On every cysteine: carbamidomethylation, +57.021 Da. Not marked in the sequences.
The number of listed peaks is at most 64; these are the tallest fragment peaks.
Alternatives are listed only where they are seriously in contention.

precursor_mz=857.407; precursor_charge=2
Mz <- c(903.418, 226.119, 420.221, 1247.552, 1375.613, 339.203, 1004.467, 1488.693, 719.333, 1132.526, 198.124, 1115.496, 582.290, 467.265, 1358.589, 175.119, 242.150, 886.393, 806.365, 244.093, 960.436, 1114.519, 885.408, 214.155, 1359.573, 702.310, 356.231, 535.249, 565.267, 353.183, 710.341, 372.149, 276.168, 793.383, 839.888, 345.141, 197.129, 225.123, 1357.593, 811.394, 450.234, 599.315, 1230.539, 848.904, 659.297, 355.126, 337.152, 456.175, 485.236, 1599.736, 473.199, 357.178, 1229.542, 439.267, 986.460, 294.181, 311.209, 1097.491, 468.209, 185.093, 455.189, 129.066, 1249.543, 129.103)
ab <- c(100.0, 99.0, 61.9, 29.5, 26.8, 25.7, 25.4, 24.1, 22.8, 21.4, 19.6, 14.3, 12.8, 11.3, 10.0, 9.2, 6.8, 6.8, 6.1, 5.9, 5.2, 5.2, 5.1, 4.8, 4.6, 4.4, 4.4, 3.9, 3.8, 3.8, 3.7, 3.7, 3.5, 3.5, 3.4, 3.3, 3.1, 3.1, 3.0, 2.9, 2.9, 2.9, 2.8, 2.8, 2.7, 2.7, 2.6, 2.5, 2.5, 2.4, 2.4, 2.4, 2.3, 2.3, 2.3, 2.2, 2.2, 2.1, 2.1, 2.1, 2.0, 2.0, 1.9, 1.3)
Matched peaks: y1 +R 175.119 | y2 +T 276.168 | y4 +GS 420.221 | y5 +D 535.249 | y7 +PS 719.333 | y8 +S 806.365 | y9 +P 903.418 | y10 +T 1004.467 | y11 +Q 1132.526 | y12 +D 1247.552 | y13 +Q 1375.613 | y14 +I 1488.693 | b2 +PQ 226.119 | b3 +I 339.203 | b4 +Q 467.265 | b5 +D 582.290 | b7 +QT 811.394 | y7-NH3 702.310 | y9-H2O 885.408 | y9-NH3 886.393 | y10-H2O 986.460 | y11-H2O 1114.519 | y11-NH3 1115.496 | y12-H2O 1229.542 | y13-H2O 1357.593 | y13-NH3 1358.589 | y15-NH3 1599.736 | b4-NH3 450.234 | b5-NH3 565.267 | b7-H2O 793.383 | a2 198.124 | a3 311.209 | a4 439.267 | internal-PS 185.093 | internal-QI-CO 214.155 | internal-QI 242.150 | internal-QD 244.093 | internal-DQT 345.141 | internal-IQD 357.178 | internal-QDQT 473.199 | internal-QIQD 485.236 | y12-H2O isotope 1230.539
First choice: PQIQDQTPSPSDGSTR
Probability correct: 99%
Chemical formula: C69H112N22O29; Matched intensity: 90%; Cleavages seen: 12 of 15; Protein: Hypoxia-inducible factor 1-alpha (HIF1A, Q16665); Protein positions: 492-507; Cleavage: one end was not made by the enzyme

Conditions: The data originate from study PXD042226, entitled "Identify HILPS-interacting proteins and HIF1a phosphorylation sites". Origin (species): Homo sapiens. Recorded for this sample: material: in vitro kinase reaction (recombinant GST-HIF1a); treatment: kinase: PLK1 K82R (kinase-dead control). Protease: trypsin. Note that the data were acquired on Q Exactive with HCD fragmentation.